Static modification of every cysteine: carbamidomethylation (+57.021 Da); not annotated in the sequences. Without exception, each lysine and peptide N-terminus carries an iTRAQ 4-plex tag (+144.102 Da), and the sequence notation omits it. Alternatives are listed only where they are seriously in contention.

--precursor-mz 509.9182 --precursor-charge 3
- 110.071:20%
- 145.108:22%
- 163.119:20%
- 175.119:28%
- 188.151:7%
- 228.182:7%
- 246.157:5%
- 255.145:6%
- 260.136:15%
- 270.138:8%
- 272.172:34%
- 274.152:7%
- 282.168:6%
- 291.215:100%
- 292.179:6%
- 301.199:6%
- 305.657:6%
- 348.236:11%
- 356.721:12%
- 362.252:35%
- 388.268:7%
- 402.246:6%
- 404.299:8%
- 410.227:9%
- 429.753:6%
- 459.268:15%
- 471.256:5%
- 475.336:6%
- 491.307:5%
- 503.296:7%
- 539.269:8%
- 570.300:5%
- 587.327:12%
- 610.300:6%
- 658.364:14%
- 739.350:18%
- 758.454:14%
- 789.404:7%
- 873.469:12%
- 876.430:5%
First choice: HQEAEMAQNAVR (confidence 99%)
Molecular formula: C59[13C]3H102N21[15N]O21S
Mass error: -3.5 ppm
Explained intensity: 33%
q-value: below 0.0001
Observed mass: 1526.733 Da
Order not fixed by the main ion series: N9-V11
What each peak is:
mz,ion
175.119,y1
145.108,whole tag
110.071,imm H
739.350,b5
459.268,y4
658.364,y6
587.327,y5
410.227,b2
270.138,b3^2
539.269,b3
789.404,y7
305.657,b4^2
282.168,b1
570.300,y5-NH3

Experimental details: The sample was obtained from Mus musculus. The sample: material: sperm; itraq mix: Cmtm4 knockout and wild type. The digest was prepared with trypsin. Instrument for these spectra: Q Exactive.